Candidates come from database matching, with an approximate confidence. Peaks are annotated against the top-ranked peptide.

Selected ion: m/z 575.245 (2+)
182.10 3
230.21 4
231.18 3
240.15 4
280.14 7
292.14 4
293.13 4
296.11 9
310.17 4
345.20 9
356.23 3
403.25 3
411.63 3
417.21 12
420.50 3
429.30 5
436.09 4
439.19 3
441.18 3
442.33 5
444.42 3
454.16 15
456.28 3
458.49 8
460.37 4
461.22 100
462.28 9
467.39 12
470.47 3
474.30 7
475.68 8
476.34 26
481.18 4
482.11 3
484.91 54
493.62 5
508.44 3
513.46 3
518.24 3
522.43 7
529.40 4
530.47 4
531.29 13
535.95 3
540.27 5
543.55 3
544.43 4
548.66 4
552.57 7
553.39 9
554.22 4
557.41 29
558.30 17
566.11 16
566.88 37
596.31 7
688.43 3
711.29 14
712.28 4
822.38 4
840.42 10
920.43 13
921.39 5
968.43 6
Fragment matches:
182.10 y(1)
310.17 y(2)
439.19 y(3)
920.43 y(7)
230.21 b(2)
481.18 b(4)
596.31 b(5)
711.29 b(6)
840.42 b(7)
968.43 b(8)
484.91 b(8)++
292.14 y(2)-H2O
822.38 b(7)-H2O
566.11 precursor-H2O++
712.28 b(6) isotope
921.39 y(7) isotope
Proposed sequence: TKHNDDEQY
ID confidence: 99%
Formula: C47H68N14O20
Cleavages seen: 6 of 8
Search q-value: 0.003
Cleavage: one end was not made by the enzyme
Order not fixed by the main ion series: T1-K2, H3-N4

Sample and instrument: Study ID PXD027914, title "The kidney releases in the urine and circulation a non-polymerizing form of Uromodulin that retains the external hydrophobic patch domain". The sample originates from Homo sapiens. Recorded for this sample: method: Orbitrap Fusion Lumos, chymotrypsin digest, CID. Proteins were subjected to digestion with chymotrypsin. MS2 fragmentation method: CID. The fragment scans are low resolution (about ±0.5 m/z).